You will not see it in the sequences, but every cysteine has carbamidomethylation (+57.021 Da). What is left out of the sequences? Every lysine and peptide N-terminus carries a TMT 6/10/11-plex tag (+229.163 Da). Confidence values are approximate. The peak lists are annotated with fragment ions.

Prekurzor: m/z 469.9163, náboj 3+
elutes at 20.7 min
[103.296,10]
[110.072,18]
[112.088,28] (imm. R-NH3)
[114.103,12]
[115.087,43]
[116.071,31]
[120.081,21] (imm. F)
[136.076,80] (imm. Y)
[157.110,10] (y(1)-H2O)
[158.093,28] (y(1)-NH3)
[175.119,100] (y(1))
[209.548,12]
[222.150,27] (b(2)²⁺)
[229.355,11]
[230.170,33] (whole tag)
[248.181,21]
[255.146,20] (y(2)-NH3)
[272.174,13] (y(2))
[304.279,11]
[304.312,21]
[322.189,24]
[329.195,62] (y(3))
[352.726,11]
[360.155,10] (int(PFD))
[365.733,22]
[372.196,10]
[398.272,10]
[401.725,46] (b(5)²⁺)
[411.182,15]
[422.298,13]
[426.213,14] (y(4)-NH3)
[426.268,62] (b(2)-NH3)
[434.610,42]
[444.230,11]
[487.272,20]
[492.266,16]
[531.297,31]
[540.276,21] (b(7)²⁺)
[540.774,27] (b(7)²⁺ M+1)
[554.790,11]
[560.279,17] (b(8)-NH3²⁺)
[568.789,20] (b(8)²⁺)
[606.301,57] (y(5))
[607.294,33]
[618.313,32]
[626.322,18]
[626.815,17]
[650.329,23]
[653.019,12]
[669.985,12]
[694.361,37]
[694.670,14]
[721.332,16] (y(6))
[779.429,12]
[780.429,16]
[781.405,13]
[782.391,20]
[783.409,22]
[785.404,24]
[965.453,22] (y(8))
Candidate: GRPFDYNGPR
Assignment confidence: 99%
Runners-up: none found
Error: +0.9 ppm
Taxon: Rattus norvegicus

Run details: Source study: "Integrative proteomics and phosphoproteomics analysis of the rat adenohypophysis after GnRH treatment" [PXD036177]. The sample is from Rattus norvegicus. Conditions of this sample: material: adenohypophysis; multiplexed conditions: negative control and GnRH (gonadorelin) treated. The digest was prepared with trypsin. The instrument was Q Exactive HF, and the fragmentation method was HCD.